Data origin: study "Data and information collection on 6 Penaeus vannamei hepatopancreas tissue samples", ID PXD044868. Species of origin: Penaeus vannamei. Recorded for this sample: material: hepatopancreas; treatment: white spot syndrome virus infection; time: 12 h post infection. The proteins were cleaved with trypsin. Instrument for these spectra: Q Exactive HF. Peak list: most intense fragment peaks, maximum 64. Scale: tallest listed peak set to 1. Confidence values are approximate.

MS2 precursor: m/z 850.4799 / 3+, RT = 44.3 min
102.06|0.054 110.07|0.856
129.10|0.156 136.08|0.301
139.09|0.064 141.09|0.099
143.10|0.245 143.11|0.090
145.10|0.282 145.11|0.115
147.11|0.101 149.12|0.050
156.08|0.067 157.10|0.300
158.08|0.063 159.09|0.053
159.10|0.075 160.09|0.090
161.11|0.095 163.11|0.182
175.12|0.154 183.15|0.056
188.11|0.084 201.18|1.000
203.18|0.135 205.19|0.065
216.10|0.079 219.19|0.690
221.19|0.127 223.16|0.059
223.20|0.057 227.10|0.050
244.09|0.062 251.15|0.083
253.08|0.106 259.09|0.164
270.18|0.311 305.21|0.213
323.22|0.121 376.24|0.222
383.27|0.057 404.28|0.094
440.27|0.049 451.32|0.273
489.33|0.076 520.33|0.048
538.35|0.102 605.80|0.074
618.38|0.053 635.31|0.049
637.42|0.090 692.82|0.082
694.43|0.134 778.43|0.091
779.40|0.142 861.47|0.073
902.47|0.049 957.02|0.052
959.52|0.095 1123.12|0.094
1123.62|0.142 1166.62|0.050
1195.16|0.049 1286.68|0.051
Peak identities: y1 = 451.32 | y2 = 538.35 | y3 = 637.42 | b1 = 376.24 | b2 = 489.33 | b3 = 618.38 | b5 = 861.47 | b8++ = 778.43 | b11++ = 957.02 | imm E = 102.06
Top candidate: [iTRAQ8plex]-ALEENFK[iTRAQ8plex]DLEDVSK[iTRAQ8plex]
Posterior probability: 0.90
Alternative assignments: none in contention
Modifications: an iTRAQ 8-plex tag on the N-terminus, an iTRAQ 8-plex tag on K7 and an iTRAQ 8-plex tag on K14
Molecular formula: C92[13C]21H185N26[15N]3O36
Theoretical neutral mass: 2548.4153 Da
Mass error: +1.0 ppm
Explained intensity: 12%
Cleavages seen: 8 of 13
Stretches of unproven order: E4-N5, F6-D8, L9-D11